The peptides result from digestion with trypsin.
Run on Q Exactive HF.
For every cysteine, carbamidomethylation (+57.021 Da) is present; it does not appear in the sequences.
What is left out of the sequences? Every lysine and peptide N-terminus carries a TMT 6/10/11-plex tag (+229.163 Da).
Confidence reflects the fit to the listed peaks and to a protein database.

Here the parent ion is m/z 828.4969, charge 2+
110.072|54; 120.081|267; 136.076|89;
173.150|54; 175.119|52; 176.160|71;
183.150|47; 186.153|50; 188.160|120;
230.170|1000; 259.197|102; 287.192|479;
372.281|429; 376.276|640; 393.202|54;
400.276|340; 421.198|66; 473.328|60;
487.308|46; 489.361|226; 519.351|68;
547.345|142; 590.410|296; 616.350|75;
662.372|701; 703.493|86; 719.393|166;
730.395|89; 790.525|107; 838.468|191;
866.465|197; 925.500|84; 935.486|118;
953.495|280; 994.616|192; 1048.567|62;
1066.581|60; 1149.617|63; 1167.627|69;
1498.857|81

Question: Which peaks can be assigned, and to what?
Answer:
whole tag	230.170
b4	662.372
y1	376.276
b1	287.192
a2	372.281
b2	400.276
y3	590.410
b7	953.495
imm F	120.081
y2	489.361
b6	866.465
y7	994.616
a6	838.468
b5	719.393
b3	547.345
b7-H2O	935.486
y5	790.525
a1	259.197
y4	703.493
a7	925.500
b9	1167.627
a3	519.351
b9-H2O	1149.617
b8-H2O	1048.567
b8	1066.581

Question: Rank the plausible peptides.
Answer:
1. GIFN[Deamidated]GFSITLK | 99%

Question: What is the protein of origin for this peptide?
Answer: Solute carrier family 25 member 3 (Slc25a3, Q8VEM8), residues 97 to 107.

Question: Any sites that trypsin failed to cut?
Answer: Count: 0.